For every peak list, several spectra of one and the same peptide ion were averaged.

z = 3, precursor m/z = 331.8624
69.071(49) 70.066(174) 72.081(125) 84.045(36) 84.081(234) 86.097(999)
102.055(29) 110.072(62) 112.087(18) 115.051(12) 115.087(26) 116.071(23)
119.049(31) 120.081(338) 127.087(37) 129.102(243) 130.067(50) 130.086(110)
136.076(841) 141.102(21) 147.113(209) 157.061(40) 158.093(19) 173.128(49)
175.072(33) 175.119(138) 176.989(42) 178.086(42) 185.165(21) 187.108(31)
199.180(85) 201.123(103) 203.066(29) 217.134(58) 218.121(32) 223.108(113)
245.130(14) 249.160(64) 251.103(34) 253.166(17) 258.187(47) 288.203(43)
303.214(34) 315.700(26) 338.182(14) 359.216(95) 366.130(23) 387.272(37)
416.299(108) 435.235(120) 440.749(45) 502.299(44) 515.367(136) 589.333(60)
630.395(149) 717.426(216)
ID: IYSDVLRK (prob. 99%)
Mods: none | Formula: C45H76N12O13 | Matched intensity: 67% | Protein: CTP synthase (pyrG, P0A7E5) | Location: 95-102 | Organism: Escherichia coli | Order taken from the database: none
Assigned peaks:
69.071(49)[none] 70.066(174)[none] 72.081(125)[imm V] 84.045(36)[none] 84.081(234)[imm K-NH3] 86.097(999)[imm L/I]
102.055(29)[none] 110.072(62)[none] 112.087(18)[imm R-NH3] 115.051(12)[none] 115.087(26)[none] 116.071(23)[none]
119.049(31)[none] 120.081(338)[none] 127.087(37)[none] 129.102(243)[y1-H2O] 130.067(50)[none] 130.086(110)[y1-NH3]
136.076(841)[imm Y] 141.102(21)[none] 147.113(209)[y1] 157.061(40)[none] 158.093(19)[none] 173.128(49)[none]
175.072(33)[SD-CO internal] 175.119(138)[none] 176.989(42)[none] 178.086(42)[none] 185.165(21)[none] 187.108(31)[none]
199.180(85)[none] 201.123(103)[none] 203.066(29)[SD internal] 217.134(58)[none] 218.121(32)[none] 223.108(113)[YS-CO internal]
245.130(14)[none] 249.160(64)[a2] 251.103(34)[YS internal] 253.166(17)[none] 258.187(47)[y4++] 288.203(43)[none]
303.214(34)[y2] 315.700(26)[y5++] 338.182(14)[none] 359.216(95)[y6++] 366.130(23)[YSD internal] 387.272(37)[none]
416.299(108)[y3] 435.235(120)[none] 440.749(45)[y7++] 502.299(44)[none] 515.367(136)[y4] 589.333(60)[none]
630.395(149)[y5] 717.426(216)[y6]

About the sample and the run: Organism(s): Escherichia coli. The fragments were produced by HCD.